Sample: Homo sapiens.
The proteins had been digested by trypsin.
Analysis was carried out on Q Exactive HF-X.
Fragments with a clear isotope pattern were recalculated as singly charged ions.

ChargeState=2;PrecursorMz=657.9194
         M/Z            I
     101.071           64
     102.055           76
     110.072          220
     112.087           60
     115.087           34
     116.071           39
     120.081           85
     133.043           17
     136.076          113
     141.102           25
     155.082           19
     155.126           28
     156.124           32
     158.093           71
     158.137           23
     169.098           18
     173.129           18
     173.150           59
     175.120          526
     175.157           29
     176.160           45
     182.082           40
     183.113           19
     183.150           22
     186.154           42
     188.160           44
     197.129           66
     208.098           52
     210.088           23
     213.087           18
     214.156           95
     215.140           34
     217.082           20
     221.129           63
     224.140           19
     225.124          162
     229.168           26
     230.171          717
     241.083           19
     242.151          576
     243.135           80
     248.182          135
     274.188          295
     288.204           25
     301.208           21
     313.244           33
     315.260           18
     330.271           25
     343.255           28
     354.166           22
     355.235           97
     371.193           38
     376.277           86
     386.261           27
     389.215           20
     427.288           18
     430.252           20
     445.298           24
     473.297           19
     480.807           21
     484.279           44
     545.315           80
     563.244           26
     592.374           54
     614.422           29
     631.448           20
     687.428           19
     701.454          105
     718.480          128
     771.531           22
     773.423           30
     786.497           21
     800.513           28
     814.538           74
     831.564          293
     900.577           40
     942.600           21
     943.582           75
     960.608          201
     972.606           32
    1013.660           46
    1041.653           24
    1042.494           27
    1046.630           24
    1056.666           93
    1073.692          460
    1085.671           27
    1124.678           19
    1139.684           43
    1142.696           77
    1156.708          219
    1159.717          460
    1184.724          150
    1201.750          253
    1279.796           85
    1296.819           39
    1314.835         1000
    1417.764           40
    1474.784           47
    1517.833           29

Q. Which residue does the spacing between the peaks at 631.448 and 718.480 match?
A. With a residue mass of 87.032, serine (S) matches the gap of 87.032.

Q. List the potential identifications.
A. LQLELSK(+229.16)VR
Posterior probability: 99%

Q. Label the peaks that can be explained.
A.
- 175.120: y1
- 274.188: y2
- 631.448: y3
- 718.480: y4
- 831.564: y5
- 960.608: y6
- 480.807: y6++
- 1073.692: y7
- 1201.750: y8
- 242.151: b2
- 355.235: b3
- 484.279: b4
- 1041.653: b7
- 158.093: y1-NH3
- 614.422: y3-NH3
- 701.454: y4-NH3
- 814.538: y5-NH3
- 942.600: y6-H2O
- 943.582: y6-NH3
- 1056.666: y7-NH3
- 1184.724: y8-NH3
- 592.374: y8-H2O++
- 224.140: b2-H2O
- 225.124: b2-NH3
- 214.156: a2
- 1013.660: a7
- 1314.835: parent
- 215.140: LE-CO internal
- 243.135: LE internal
- 371.193: QLE internal
- 427.288: SK(+229.16)-H2O internal
- 445.298: SK(+229.16) internal
- 687.428: ELSK(+229.16) internal
- 101.071: Q immonium
- 102.055: E immonium
- 112.087: R-NH3 immonium
- 230.171: whole tag

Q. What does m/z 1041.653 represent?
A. For m/z 1041.653, the assignment is b7: the first 7 residues (LQLELSK), charge 1+.

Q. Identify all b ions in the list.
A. b2, b3, b4 and b7.